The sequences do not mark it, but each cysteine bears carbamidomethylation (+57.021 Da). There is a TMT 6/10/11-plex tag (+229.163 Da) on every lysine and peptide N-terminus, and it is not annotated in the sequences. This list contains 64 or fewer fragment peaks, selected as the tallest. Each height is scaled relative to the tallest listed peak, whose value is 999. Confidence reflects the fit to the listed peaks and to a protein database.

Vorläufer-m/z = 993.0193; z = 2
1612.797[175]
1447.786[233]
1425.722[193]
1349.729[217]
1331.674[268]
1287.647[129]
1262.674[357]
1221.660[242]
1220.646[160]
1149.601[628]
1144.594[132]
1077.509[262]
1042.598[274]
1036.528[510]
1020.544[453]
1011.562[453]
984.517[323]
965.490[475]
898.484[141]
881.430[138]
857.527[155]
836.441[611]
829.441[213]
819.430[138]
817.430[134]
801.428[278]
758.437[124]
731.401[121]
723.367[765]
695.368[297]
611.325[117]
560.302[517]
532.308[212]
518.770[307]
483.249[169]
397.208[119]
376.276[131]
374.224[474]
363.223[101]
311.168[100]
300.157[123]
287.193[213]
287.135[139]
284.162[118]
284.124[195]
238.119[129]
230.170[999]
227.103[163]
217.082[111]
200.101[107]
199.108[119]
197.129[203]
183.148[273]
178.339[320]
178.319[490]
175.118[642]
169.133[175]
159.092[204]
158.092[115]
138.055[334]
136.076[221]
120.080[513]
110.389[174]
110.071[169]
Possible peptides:
1. GSWYIEALAQVFSER	0.99
Modifications: only the fixed ones
Molecular formula: C89[13C]4H138N21[15N]O26
Monoisotopic mass: 1984.0257 Da
Precursor mass error: -0.8 ppm
Bond coverage: 11 of 14
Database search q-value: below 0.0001
Observed mass: 1984.024 Da
Identified fragments: 175.118 y1, 1020.544 y9, 1262.674 y11, 1425.722 y12, 287.193 b1, 374.224 b2, 560.302 b3, 723.367 b4, 836.441 b5, 965.490 b6, 1036.528 b7, 1149.601 b8, 1220.646 b9, 1447.786 b11, 158.092 y1-NH3, 287.135 y2-NH3, 1331.674 b10-NH3, 532.308 a3, 695.368 a4, 984.517 prec-NH3++, 200.101 int AQ, 217.082 int SE, 120.080 imm(F), 136.076 imm(Y), 159.092 imm(W), 230.170 whole tag

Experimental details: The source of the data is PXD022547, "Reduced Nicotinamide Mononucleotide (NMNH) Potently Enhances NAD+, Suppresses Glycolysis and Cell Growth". Taxonomy: Homo sapiens. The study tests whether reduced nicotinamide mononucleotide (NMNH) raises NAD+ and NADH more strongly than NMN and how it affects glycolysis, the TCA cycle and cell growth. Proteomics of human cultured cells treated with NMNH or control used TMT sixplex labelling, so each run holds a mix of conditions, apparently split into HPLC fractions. The proteins had been digested by trypsin. Measured on Orbitrap Fusion Lumos (HCD).